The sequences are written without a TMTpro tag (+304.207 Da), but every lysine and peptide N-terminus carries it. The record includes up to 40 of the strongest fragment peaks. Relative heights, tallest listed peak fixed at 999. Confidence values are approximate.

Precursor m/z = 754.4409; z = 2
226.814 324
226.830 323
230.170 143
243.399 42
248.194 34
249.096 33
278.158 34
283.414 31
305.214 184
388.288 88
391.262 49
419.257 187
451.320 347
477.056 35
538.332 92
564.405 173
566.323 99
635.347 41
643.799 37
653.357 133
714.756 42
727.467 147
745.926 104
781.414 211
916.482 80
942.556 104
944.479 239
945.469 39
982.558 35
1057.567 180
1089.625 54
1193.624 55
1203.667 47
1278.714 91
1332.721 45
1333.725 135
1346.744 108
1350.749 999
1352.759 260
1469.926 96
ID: NFSQYLK [0.99]
Modifications: only the fixed ones
Formula: C58[13C]14H112N12[15N]4O18
Precursor error: -1.3 ppm
Explained intensity: 44%
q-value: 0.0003
Protein: OmpR/PhoB-type domain-containing protein (Bd3743, Q6MH20)
Residues: 39-45
Ions assigned:
451.320: y1
564.405: y2
727.467: y3
942.556: y5
1089.625: y6
419.257: b1
566.323: b2
653.357: b3
781.414: b4
944.479: b5
1057.567: b6
635.347: b3-H2O
391.262: a1
538.332: a2
916.482: a5
745.926: precursor-NH3++
305.214: intact tag

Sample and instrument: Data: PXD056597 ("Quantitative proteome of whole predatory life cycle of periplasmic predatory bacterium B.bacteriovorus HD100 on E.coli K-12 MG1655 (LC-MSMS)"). Organism of origin: Bdellovibrio bacteriovorus HD100. Sample details: strain: HD100 and K-12 MG1655; material: cell pellet; genotype: wild type; medium: Ca/HEPES buffer. Digestion of the proteins employed trypsin. Acquisition was done on Orbitrap Fusion Lumos.